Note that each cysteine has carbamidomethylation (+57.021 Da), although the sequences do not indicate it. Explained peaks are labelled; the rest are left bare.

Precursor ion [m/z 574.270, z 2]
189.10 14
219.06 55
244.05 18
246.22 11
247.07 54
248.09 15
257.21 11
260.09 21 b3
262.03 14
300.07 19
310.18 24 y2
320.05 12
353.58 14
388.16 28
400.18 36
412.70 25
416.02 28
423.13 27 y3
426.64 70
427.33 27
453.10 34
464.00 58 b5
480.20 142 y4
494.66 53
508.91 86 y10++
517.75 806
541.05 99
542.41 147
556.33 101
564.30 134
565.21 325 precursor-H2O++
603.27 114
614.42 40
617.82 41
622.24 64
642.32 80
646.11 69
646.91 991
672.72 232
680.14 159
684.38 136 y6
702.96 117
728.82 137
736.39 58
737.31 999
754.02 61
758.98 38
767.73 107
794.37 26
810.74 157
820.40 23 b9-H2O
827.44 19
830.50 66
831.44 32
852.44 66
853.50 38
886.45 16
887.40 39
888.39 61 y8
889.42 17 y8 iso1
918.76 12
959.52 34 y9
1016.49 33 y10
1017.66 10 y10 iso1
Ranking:
#1 MGAGM[+15.9949]GFGLER[+6.0201] (prob. 90%)
Mods: oxidation on M5 and a heavy SILAC label on R11; Molecular formula: C41[13C]6H76N14O15S2; Calculated mass: 1146.5257 Da; Explained intensity: 15%; Cleavages seen: 7 of 10; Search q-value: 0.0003; Observed mass: 1146.525 Da; Order not fixed by the main ion series: G4-M5, G6-F7, E10-R11

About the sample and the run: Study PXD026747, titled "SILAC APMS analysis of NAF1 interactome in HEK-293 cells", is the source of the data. Sample species: Homo sapiens. Experimental condition: strain: Flp-In T-REx 293; material: cells; time: 3 h induction. The enzyme used for digestion was trypsin. Spectra were acquired on LTQ Orbitrap Elite. Fragment tolerance: 0.5 m/z.